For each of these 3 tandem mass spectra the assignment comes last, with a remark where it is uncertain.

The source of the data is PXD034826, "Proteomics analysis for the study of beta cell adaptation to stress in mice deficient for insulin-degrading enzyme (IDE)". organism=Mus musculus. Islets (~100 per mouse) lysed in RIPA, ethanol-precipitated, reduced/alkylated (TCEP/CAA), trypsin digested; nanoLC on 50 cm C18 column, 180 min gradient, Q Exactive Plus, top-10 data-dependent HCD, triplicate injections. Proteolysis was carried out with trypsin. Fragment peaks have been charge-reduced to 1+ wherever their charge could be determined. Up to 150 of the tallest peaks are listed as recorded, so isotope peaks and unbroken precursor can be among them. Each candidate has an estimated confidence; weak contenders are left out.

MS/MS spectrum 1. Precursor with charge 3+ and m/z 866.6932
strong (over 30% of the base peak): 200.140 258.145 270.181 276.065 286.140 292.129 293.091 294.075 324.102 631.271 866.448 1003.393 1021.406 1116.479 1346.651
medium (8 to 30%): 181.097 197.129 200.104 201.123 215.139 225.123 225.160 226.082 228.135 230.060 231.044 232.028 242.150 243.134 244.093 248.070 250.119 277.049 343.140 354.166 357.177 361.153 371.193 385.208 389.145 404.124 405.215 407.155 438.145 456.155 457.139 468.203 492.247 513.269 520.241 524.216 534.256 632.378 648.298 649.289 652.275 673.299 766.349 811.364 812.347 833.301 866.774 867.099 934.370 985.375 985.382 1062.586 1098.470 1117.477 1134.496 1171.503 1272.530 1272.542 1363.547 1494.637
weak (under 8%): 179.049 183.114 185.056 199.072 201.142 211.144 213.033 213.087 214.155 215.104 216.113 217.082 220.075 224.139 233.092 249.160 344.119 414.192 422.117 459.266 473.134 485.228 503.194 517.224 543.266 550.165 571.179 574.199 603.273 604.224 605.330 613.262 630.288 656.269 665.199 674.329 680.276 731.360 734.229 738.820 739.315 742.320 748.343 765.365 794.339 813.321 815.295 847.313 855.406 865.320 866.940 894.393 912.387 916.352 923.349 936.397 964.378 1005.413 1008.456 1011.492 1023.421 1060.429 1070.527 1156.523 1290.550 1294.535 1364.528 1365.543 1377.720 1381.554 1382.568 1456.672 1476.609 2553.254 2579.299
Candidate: GIVDQC(+57.02)C(+57.02)TSIC(+57.02)SLYQLENYC(+57.02)N(+0.98) - 70%; alternatively GIVDQC(+57.02)C(+57.02)TSIC(+57.02)SLYQLEN(+0.98)YC(+57.02)N - 20%
The peaks do not settle the modification site.
Neutral mass: 2597.058 Da
Fragment annotation for the first candidate: {"270.181": "b3", "276.065": "y2-H2O", "277.049": "y2-NH3", "294.075": "y2", "357.177": "internal LEN", "361.153": "internal SIC(+57.02)", "371.193": "internal QLE", "385.208": "b4", "389.145": "internal ENY-H2O", "404.124": "internal DQC(+57.02)", "405.215": "internal LYQ", "407.155": "internal ENY", "422.117": "internal C(+57.02)C(+57.02)T", "438.145": "internal NYC(+57.02)", "457.139": "y3", "492.247": "internal SLYQ", "503.194": "internal VDQC(+57.02)", "513.269": "b5", "520.241": "internal LENY", "524.216": "internal C(+57.02)SLY", "534.256": "internal YQLE", "571.179": "y4", "656.269": "b6-NH3", "673.299": "b6", "923.349": "y7-H2O", "934.370": "b8", "1003.393": "b9-H2O", "1021.406": "b9", "1116.479": "b10-H2O", "1117.477": "b10-H2O 13C", "1134.496": "b10", "1294.535": "b11", "1363.547": "b12-H2O", "1364.528": "b12-NH3", "1365.543": "b12-NH3 13C", "1381.554": "b12", "1382.568": "b12 13C", "1476.609": "b13-H2O", "1494.637": "b13"}

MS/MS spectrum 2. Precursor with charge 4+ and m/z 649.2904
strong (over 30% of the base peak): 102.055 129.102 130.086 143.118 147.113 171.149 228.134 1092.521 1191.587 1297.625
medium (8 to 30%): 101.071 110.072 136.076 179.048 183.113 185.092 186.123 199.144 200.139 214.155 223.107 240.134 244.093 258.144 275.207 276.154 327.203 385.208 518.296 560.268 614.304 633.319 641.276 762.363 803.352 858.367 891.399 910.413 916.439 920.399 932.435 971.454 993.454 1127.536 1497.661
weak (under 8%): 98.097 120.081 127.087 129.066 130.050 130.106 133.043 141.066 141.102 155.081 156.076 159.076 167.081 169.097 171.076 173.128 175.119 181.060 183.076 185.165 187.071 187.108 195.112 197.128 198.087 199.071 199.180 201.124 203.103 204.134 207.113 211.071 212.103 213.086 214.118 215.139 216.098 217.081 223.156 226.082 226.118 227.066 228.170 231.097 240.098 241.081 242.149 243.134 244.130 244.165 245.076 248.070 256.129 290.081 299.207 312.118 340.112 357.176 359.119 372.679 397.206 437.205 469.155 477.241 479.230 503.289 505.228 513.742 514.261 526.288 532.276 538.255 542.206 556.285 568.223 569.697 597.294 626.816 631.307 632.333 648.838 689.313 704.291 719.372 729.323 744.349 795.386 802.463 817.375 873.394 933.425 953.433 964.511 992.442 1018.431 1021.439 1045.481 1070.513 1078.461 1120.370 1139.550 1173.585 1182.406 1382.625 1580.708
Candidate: MEAEEVKEQINED(+57.02)TEEDGGEKK - 20%; alternatively (+57.02)-MEAEEVKEQINEDTEEDGGEKK - 10%
The peaks do not settle the modification site.
Neutral mass: 2593.132 Da
Fragment annotation for the first candidate: {"101.071": "imm(Q)", "102.055": "imm(E)", "129.102": "y1-H2O", "130.086": "y1-NH3", "130.106": "y1-H2O 13C", "147.113": "y1", "275.207": "y2", "372.679": "y7-H2O 2+", "437.205": "y8-H2O 2+", "518.296": "y5", "633.319": "y6", "704.291": "y12 2+", "744.349": "y7-H2O", "762.363": "y7", "817.375": "b7", "873.394": "y8-H2O", "891.399": "y8", "953.433": "y16 2+"}

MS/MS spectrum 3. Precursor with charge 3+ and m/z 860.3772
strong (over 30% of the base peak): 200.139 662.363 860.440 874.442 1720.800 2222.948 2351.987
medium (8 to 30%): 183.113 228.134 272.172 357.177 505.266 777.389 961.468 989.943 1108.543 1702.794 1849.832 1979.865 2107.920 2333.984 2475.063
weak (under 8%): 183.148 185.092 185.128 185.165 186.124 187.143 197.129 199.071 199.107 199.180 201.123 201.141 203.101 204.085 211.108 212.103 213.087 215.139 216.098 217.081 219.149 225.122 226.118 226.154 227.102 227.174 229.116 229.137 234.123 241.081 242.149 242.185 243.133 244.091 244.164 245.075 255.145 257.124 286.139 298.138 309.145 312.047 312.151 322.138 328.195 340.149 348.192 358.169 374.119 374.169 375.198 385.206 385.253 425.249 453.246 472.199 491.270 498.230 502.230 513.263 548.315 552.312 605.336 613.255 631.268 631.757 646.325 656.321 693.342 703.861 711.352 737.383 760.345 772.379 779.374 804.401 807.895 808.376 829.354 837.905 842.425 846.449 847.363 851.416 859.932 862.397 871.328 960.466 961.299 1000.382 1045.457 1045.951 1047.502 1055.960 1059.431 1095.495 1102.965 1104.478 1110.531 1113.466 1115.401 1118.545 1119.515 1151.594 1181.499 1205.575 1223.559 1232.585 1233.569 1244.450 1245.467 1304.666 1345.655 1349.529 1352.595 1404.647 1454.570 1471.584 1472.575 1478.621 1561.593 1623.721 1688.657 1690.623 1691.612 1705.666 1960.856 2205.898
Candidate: not identified
Neutral mass: 2578.110 Da